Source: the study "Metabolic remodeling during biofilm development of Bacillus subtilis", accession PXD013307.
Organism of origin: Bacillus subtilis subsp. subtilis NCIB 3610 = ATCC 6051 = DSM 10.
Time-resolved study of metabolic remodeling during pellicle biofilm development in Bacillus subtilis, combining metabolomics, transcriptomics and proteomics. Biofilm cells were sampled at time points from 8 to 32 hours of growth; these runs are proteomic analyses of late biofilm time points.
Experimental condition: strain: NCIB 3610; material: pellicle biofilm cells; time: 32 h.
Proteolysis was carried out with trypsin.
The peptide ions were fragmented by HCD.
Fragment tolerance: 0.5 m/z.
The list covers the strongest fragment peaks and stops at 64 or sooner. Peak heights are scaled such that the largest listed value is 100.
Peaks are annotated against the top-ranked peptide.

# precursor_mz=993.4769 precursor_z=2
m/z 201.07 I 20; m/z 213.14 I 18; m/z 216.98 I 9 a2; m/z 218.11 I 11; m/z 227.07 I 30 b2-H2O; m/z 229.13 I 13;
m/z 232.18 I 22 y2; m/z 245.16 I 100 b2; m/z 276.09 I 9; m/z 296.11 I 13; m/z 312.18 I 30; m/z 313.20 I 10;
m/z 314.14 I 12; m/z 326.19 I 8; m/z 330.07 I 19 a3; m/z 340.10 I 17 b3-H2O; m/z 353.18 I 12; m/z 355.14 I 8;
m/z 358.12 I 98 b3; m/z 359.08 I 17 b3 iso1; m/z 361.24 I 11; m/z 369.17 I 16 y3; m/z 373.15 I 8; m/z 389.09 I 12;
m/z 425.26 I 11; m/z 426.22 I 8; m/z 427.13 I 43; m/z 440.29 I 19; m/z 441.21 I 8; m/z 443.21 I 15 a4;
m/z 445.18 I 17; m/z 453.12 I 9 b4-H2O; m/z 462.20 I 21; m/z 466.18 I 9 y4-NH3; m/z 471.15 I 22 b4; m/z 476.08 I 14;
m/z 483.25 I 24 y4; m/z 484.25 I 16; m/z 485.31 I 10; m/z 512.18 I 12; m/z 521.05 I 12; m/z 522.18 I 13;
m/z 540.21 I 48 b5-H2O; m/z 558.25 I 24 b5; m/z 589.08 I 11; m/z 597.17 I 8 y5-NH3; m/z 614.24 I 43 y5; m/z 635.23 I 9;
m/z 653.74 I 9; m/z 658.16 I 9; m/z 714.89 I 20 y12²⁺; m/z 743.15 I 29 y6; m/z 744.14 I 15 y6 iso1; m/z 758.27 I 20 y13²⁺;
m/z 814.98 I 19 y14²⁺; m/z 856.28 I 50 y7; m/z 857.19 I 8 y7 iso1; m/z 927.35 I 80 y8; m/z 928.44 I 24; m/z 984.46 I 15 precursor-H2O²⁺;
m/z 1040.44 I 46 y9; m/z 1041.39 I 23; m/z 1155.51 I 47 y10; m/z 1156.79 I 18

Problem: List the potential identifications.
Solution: EDIISLC[+57.0215]DIALEMNHGR
Confidence: 99%
Alternative assignments: none

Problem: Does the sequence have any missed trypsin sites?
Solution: There are none.

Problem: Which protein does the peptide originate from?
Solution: Uncharacterized ABC transporter ATP-binding protein YybJ (yybJ, P37494), residues 189 to 205.